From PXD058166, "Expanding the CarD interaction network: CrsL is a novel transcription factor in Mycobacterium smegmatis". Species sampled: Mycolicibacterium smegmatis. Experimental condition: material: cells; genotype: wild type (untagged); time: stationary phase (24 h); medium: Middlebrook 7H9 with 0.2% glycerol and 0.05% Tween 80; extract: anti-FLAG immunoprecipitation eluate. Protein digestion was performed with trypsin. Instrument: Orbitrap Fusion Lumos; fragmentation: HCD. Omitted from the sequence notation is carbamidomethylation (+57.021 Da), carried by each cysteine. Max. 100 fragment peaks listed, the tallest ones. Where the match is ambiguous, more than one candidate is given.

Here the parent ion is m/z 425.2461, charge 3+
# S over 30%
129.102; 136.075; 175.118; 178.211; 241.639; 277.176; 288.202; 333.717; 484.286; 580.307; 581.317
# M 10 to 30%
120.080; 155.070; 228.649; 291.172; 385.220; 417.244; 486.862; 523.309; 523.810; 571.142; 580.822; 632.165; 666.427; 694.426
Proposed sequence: IDRVPLYELR 99%
Elemental formula: C58H96N16O16
Precursor error: -2.0 ppm
Bond coverage: 9 of 9
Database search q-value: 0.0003
Source protein: Probable conserved transmembrane protein (MSMEG_6400, A0R625)
Location: 614-623
Organism: Mycolicibacterium smegmatis
Ion assignments: 136.075 -> immonium Y, 175.118 -> y1, 288.202 -> y2, 291.172 -> b5++, 385.220 -> b3, 417.244 -> y3, 484.286 -> b4, 523.309 -> y8++, 523.810 -> y8++ isotope, 580.307 -> y4, 580.822 -> y9++, 666.427 -> a6, 694.426 -> b6